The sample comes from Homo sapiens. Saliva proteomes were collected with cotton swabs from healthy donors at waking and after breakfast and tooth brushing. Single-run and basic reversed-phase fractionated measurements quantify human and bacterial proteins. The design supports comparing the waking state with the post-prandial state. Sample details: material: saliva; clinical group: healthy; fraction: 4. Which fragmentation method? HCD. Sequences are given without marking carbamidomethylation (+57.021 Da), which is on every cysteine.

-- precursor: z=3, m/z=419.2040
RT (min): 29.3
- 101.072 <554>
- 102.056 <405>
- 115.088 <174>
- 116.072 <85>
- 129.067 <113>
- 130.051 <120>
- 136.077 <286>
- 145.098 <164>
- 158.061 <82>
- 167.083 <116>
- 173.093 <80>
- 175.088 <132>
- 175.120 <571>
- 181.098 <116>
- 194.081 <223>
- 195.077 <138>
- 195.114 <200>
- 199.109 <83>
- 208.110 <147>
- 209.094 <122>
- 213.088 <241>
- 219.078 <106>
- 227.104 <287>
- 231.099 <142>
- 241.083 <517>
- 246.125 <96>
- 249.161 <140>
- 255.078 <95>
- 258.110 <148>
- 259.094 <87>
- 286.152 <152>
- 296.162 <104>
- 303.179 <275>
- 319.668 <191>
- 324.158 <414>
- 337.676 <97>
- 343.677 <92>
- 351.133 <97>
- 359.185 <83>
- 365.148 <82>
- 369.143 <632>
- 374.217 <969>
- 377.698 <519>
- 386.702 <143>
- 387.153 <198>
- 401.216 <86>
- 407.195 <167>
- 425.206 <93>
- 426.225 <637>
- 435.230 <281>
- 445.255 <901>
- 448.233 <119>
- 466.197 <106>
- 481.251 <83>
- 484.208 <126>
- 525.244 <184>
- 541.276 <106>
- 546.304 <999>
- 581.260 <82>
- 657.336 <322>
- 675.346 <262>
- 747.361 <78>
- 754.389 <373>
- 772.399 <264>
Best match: EEQPPETAAQR, probability 99%
Formula: C51H82N16O21
Bonds covered: 9 of 10
Neutral mass: 1254.590 Da
Residues the ladder does not order: none
Fragment assignments: immonium Q 101.072, a1 102.056, internal TA-CO 145.098, internal TA 173.093, y1 175.120, internal PP 195.114, internal PE-CO 199.109, internal PE-H2O 209.094, internal PE 227.104, a2 231.099, b2-H2O 241.083, internal EQ 258.110, b2 259.094, y2-NH3 286.152, y2 303.179, internal PPE 324.158, b3-H2O 369.143, y3 374.217, y7-H2O²⁺ 377.698, y7²⁺ 386.702, b3 387.153, internal PPET 425.206, y8-H2O²⁺ 426.225, y8²⁺ 435.230, y4 445.255, b4-H2O 466.197, b4 484.208, y5 546.304, b5 581.260, y6-H2O 657.336, y6 675.346, y7-H2O 754.389, y7 772.399